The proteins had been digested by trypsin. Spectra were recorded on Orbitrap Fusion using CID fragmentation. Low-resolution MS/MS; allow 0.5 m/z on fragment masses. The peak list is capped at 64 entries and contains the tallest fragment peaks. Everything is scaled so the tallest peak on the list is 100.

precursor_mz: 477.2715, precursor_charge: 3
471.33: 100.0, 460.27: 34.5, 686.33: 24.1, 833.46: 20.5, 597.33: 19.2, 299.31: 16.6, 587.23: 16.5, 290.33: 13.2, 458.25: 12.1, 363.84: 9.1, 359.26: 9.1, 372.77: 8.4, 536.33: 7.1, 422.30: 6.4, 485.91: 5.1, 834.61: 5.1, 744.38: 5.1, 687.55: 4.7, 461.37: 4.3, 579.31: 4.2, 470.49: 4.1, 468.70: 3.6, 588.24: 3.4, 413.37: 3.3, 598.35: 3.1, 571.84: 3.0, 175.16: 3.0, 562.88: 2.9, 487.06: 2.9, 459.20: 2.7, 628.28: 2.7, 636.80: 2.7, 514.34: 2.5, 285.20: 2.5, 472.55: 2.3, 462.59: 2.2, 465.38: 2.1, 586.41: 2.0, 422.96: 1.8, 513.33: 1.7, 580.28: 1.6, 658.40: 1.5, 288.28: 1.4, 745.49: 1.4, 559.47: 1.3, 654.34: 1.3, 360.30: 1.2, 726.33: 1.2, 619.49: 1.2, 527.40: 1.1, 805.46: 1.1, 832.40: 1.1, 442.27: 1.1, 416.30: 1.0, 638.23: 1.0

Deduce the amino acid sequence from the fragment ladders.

The precursor at m/z 477.2715, charge 3+, has a neutral mass of 1428.793 Da.

Series: y; read from: C-terminus; start: water plus a proton (19.018):
y1 175.16: +156.14 = R
y3 359.26: +184.10 = tentatively A + L/I, or P + S, order unknown
y4 460.27: +101.01 = T
y5 597.33: +137.06 = H
y6 744.38: +147.05 = F
Last y -> MH+ (whole peptide): 685.42 = tentatively K(+229.16) + V, after taking off the terminal +229.16, order unknown

b series (read from the N-terminus; start 1.007, a proton):
b2 458.25: +457.24 = tentatively D + L/I, or E + V, or M + P, or N + N, after taking off the terminal +229.16, order unknown
b3 587.23: +128.98 = E
b4 686.33: +99.10 = V
b5 833.46: +147.13 = F

So far the sequence reads [gap 457.24]EVFHT[gap 184.10]R, with masses in place of the unread parts.

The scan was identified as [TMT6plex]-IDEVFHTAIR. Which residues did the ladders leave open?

457.24 Da is [TMT6plex]-ID, whose residues add up to 457.274.
184.10 Da is AI, whose residues add up to 184.121.
Total: 1428.793 Da calculated, 1428.793 Da from the precursor.

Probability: 0.99
Explained peaks:
y(1) 175.16
y(5)-H2O++ 290.33
y(5)++ 299.31
y(3) 359.26
y(3) iso1 360.30
y(6)++ 372.77
y(7)++ 422.30
b(2) 458.25
b(2) iso1 459.20
y(4) 460.27
y(4) iso1 461.37
precursor-H2O+++ 471.33
b(6)++ 485.91
b(7)++ 536.33
b(8)-H2O++ 562.88
b(8)++ 571.84
y(5)-H2O 579.31
y(5)-H2O iso1 580.28
b(3) 587.23
b(3) iso1 588.24
y(5) 597.33
y(5) iso1 598.35
b(9)++ 628.28
b(4) 686.33
y(6) 744.38
y(6) iso1 745.49
b(5) 833.46
b(5) iso1 834.61